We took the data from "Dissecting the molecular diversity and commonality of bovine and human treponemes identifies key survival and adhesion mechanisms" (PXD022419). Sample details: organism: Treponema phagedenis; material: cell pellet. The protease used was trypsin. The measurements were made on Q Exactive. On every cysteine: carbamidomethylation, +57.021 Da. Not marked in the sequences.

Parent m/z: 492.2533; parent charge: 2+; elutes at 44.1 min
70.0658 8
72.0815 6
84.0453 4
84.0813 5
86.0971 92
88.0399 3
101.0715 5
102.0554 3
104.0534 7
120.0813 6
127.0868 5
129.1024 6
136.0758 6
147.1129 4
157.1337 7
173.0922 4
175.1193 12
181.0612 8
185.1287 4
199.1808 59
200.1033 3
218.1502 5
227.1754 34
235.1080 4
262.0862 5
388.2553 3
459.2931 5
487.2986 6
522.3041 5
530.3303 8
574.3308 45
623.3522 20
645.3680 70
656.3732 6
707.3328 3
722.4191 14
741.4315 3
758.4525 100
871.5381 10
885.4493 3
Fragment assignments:
- y1 +R, 175.1193
- y4 +SLF, 522.3041
- y5 +T, 623.3522
- y6 +V, 722.4191
- b2 +NM[Oxidation], 262.0862
- imm(V), 72.0815
- imm(L/I), 86.0971
- imm(M), 104.0534
- imm(F), 120.0813
Peptide call: NM[Oxidation]VTSLFR
Probability: 98%
Formula: C42H70N12O13S; Theoretical neutral mass: 982.4906 Da; Precursor mass error: +1.5 ppm; Share of listed intensity explained: 28%; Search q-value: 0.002; Neutral mass: 982.492 Da
Further peaks fit a co-eluting peptide: LLLASAQIR, charge 2, m/z 492.81; its peaks: b2 227.1754, y4 487.2986, y5 574.3308, y6 645.3680, y7 758.4525, y8 871.5381